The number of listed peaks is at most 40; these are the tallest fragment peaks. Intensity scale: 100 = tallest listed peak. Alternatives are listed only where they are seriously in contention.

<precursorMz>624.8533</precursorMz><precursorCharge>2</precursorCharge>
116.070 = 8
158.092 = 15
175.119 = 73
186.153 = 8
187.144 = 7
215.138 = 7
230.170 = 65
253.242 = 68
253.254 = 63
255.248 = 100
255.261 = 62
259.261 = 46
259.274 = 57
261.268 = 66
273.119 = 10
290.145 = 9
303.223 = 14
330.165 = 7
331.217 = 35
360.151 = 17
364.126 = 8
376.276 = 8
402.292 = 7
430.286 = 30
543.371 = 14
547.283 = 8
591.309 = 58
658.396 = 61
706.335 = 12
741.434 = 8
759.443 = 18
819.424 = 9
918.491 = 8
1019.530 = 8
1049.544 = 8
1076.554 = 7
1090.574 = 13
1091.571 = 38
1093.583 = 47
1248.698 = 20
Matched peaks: y1 at 175.119; y2 at 290.145; y5 at 591.309; y6 at 706.335; y7 at 819.424; y8 at 918.491; b1 at 331.217; b2 at 430.286; b3 at 543.371; b4 at 658.396; b5 at 759.443; y1-NH3 at 158.092; y2-NH3 at 273.119; y3-NH3 at 360.151; b5-H2O at 741.434; a1 at 303.223; a2 at 402.292; precursor at 1248.698; int IDT at 330.165; whole tag at 230.170
Leading candidate: [TMT6plex]-TVIDTLSDR, 99%
Mods: a TMT 6/10/11-plex tag on the N-terminus
Calculated monoisotopic mass: 1247.6924 Da
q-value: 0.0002
Taxon: Mytilus galloprovincialis
Stretches of unproven order: L6-S7

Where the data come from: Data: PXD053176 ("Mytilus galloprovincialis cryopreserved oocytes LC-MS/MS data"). Organism of origin: Mytilus galloprovincialis. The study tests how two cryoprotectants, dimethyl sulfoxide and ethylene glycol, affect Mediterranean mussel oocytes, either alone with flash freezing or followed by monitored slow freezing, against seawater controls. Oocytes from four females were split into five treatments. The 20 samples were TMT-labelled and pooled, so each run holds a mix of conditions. Sample conditions: material: oocytes; multiplexed conditions: seawater control, DMSO 1.5 M, ethylene glycol 1.5 M, each cryoprotectant with flash freezing or monitored slow freezing; fraction: 3. Enzyme: trypsin. Mass spectrometer: LTQ Orbitrap Elite.